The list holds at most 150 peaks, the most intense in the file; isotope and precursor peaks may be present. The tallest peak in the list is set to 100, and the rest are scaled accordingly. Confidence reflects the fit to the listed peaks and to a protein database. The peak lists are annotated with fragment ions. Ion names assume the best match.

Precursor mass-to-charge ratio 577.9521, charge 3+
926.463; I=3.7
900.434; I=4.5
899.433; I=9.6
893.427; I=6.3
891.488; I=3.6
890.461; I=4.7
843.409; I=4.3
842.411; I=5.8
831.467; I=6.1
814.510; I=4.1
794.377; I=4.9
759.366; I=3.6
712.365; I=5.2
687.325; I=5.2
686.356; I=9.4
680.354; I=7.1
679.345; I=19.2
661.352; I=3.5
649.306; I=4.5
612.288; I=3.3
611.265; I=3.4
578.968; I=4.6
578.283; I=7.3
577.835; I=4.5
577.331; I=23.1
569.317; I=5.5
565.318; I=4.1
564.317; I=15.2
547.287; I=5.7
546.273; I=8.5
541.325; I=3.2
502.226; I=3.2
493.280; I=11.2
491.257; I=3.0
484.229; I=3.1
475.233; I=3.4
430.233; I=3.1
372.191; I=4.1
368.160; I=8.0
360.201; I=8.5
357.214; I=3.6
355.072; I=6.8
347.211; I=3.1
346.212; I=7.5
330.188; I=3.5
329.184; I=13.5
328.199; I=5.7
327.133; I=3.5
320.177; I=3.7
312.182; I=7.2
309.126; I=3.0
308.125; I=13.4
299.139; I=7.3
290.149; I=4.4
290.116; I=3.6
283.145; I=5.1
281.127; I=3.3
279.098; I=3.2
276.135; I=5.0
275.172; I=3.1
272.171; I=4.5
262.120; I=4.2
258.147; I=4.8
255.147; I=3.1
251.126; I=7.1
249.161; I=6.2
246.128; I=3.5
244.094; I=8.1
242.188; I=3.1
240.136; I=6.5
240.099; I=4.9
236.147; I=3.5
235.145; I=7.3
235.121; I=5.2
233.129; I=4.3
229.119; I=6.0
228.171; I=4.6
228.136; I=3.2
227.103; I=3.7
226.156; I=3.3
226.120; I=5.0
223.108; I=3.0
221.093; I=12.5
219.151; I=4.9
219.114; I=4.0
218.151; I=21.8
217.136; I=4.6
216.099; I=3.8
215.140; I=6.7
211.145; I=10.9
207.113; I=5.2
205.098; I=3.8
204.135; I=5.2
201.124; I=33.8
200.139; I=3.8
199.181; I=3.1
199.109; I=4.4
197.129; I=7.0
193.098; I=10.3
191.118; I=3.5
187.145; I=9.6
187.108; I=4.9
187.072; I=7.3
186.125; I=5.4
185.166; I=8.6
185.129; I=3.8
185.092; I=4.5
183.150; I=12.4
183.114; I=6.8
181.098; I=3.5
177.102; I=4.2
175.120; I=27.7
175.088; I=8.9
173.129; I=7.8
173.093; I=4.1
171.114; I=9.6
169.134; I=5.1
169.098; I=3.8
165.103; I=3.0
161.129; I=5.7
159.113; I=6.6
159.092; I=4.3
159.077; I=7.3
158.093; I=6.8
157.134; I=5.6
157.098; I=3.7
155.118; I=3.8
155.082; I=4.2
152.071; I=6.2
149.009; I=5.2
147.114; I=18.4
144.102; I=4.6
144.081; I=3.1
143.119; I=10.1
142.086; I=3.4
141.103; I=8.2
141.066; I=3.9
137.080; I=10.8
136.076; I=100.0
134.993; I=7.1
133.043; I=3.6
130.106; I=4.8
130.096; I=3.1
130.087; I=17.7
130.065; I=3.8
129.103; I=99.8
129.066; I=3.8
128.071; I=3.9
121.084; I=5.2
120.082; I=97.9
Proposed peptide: unknown

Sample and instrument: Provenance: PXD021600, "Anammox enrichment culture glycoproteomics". The study covers Candidatus Kuenenia stuttgartensis and Candidatus Brocadia sapporoensis. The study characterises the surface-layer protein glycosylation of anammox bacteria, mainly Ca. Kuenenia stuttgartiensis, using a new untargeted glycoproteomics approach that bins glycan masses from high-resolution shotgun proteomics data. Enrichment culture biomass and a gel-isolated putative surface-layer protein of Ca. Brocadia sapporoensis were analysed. Sample details: material: enrichment culture biomass. The enzyme used for digestion was trypsin. Mass spectrometer: Q Exactive. Fragmentation method: HCD.